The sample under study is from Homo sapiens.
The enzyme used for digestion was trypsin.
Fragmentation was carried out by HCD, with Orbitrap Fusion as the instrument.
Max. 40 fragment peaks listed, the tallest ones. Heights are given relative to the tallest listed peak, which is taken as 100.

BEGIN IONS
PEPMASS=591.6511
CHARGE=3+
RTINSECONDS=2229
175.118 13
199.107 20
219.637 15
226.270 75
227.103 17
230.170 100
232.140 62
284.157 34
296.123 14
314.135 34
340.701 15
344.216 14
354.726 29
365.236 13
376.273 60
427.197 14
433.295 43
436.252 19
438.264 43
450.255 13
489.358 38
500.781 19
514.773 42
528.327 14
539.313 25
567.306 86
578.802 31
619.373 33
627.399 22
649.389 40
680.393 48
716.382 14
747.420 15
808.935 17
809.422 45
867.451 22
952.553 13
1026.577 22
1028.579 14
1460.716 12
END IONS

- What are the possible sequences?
  (+229.16)-AHELPESMC(+57.02)LK(+229.16)
ID confidence: 0.99

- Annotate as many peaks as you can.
  219.64 is b2++ | 230.17 is cleaved tag | 284.16 is b3++ | 296.12 is int(PES-H2O) | 314.14 is int(PES) | 340.70 is b4++ | 376.27 is y1 | 438.26 is b2 | 489.36 is y2 | 539.31 is a3 | 567.31 is b3 | 649.39 is y3 | 680.39 is b4 | 867.45 is y5